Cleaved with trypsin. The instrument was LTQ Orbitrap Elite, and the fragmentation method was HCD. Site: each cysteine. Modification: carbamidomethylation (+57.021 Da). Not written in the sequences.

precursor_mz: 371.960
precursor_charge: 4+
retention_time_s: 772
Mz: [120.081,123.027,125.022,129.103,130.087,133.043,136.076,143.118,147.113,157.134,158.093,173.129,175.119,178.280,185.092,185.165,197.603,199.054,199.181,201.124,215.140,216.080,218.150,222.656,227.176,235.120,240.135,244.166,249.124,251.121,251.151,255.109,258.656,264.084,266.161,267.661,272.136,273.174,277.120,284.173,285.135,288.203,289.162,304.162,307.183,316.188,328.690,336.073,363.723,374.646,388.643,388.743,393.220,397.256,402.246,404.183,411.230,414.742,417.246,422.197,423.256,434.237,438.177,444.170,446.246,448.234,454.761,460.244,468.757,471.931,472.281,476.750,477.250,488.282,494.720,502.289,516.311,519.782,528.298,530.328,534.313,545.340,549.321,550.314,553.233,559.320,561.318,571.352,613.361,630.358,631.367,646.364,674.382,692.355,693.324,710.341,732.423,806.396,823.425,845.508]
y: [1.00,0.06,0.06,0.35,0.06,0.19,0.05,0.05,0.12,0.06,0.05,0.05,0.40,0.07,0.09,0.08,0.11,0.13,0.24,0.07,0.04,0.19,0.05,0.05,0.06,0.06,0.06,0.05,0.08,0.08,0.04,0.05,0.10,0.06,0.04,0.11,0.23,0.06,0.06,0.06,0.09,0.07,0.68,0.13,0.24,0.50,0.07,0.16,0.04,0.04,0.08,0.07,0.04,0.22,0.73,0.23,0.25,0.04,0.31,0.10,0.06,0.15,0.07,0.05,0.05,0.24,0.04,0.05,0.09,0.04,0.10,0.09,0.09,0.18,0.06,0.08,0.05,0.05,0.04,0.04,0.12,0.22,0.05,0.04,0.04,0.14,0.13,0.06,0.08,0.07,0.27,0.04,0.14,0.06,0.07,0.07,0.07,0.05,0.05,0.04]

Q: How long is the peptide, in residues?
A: Peptide length = 12 residues.

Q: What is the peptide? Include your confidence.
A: {"ILKHGINCFINR": "99%"}

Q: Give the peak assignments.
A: 120.081 [immonium F] | 133.043 [immonium C(cam)] | 158.093 [y1-17] | 175.119 [y1] | 199.181 [a2] | 227.176 [b2] | 272.136 [y2-17] | 289.162 [y2] | 388.743 [b7^2+] | 402.246 [y3] | 460.244 [b8-17^2+] | 468.757 [b8^2+]
Apparently also in the isolation window: HFHMICIR/3 at m/z 371.85, with 285.135 [b2] | 288.203 [y2] | 422.197 [b3] | 448.234 [y3] | 553.233 [b4] | 561.318 [y4] | 692.355 [y5]